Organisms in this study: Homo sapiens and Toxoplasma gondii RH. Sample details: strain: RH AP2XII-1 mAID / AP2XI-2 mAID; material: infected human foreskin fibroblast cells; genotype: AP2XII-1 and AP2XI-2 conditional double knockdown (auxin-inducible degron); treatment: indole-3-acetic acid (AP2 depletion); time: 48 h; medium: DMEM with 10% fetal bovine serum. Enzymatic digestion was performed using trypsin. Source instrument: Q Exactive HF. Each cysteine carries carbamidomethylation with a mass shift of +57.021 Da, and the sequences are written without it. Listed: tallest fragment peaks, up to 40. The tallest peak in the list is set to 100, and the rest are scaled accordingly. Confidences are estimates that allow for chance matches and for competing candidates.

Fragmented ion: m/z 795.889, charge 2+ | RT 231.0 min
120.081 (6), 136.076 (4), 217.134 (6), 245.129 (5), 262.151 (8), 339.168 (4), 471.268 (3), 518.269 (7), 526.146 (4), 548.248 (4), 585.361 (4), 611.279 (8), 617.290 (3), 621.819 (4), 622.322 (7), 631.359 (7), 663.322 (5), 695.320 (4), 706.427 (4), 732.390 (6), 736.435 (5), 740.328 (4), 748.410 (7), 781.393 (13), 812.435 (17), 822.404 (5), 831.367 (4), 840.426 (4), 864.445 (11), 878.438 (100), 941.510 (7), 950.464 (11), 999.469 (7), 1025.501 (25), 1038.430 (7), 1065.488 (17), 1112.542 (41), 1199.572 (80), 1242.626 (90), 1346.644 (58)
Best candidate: FPFSSFPAVSFDSR
Chance of being right: 99%
Other contenders: -
PTMs: none
Molecular formula: C76H103N17O21
Monoisotopic mass: 1589.7514 Da
Intensity explained: 59%
Bonds covered: 8 of 13
Observed mass: 1589.763 Da
Fragment matches: Imm-F at 120.08; a2 at 217.13; b2 at 245.13; y2 at 262.15; b5-H2O at 548.25; y5 at 611.28; int(PAVSFD) at 617.29; b6-H2O at 695.32; y7 at 781.39; y8 at 878.44; y9 at 1025.50; y10 at 1112.54; y11 at 1199.57; y12 at 1346.64